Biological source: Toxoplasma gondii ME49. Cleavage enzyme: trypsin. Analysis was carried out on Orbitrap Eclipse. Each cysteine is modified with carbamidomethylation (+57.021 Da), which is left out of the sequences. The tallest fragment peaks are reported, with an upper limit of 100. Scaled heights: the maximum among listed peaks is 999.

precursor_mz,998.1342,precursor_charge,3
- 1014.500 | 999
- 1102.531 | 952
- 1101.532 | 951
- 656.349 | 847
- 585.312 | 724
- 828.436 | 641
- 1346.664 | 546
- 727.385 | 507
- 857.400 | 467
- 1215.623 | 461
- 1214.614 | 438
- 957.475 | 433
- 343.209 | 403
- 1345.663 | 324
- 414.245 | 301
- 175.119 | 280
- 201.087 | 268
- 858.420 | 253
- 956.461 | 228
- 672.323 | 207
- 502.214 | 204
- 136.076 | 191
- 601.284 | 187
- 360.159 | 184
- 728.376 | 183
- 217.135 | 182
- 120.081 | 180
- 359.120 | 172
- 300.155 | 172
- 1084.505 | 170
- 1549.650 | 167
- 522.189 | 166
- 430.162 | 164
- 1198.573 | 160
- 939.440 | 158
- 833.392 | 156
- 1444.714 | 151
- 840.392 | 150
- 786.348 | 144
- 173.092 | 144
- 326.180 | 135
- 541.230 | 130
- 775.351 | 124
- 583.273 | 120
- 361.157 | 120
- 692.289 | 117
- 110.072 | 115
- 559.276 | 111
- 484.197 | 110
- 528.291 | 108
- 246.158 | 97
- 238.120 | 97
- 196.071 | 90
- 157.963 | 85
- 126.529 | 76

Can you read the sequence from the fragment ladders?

Neutral mass 2991.381 Da (precursor m/z 998.1342, 3+).

y fragments, read from the C-terminus, starting with one water and one proton (19.018):
y1 175.119: +156.101 = R
y2 246.158: +71.039 = A
y3 343.209: +97.051 = P
y4 414.245: +71.036 = A
y5 528.291: +114.046 = N
y6 585.312: +57.021 = G
y7 656.349: +71.037 = A
y8 727.385: +71.036 = A
y9 828.436: +101.051 = T
y10 957.475: +129.039 = E
y11 1014.500: +57.025 = G
y12 1101.532: +87.032 = S
y13 1214.614: +113.082 = L/I
y14 1345.663: +131.049 = M
y15 1444.714: +99.051 = V
Intact peptide (MH+) less the final y ion: 1547.67 = an unassigned stretch

With a proton (1.007) as the starting point, the b ladder from the N-terminus reads:
b2 201.087: +200.080 = perhaps A + E (order unknown)
b3 300.155: +99.068 = V
b5 502.214: +202.059 = perhaps A + M, or D + S (order unknown)
b6 601.284: +99.070 = V
b7 672.323: +71.039 = A
b9 857.400: +185.077 = perhaps A + N, or G + Q (order unknown)
b10 956.461: +99.061 = V

Between the cleavages of b 956.461 and y 1444.714, by the precursor mass: 592.22 = an unassigned stretch

From these steps alone: {200.080}V{202.059}VA{185.077}V{592.22}VMLSGETAAGNAPAR. Any L could be I.

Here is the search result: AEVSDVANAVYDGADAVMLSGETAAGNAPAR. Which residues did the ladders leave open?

The gap of 200.080 is AE, calculated 200.080.
The gap of 202.059 is SD, calculated 202.059.
The gap of 185.077 is NA, calculated 185.080.
The gap of 592.22 is YDGADA, calculated 592.213.
The peptide's calculated mass is 2991.388 Da.

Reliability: high
What each peak is: 175.12 is y1 +R, 246.16 is y2 +A, 343.21 is y3 +P, 414.25 is y4 +A, 528.29 is y5 +N, 585.31 is y6 +G, 656.35 is y7 +A, 727.39 is y8 +A, 828.44 is y9 +T, 957.48 is y10 +E, 1014.50 is y11 +G, 1101.53 is y12 +S, 1214.61 is y13 +L, 1345.66 is y14 +M, 1444.71 is y15 +V, 201.09 is b2 +AE, 300.16 is b3 +V, 502.21 is b5 +SD, 601.28 is b6 +V, 672.32 is b7 +A, 857.40 is b9 +NA, 956.46 is b10 +V, 326.18 is y3-NH3, 1084.51 is y12-NH3, 484.20 is b5-H2O, 583.27 is b6-H2O, 939.44 is b10-NH3, 173.09 is a2, 359.12 is DGAD internal, 136.08 is immonium Y, 1102.53 is y12 13C, 1215.62 is y13 13C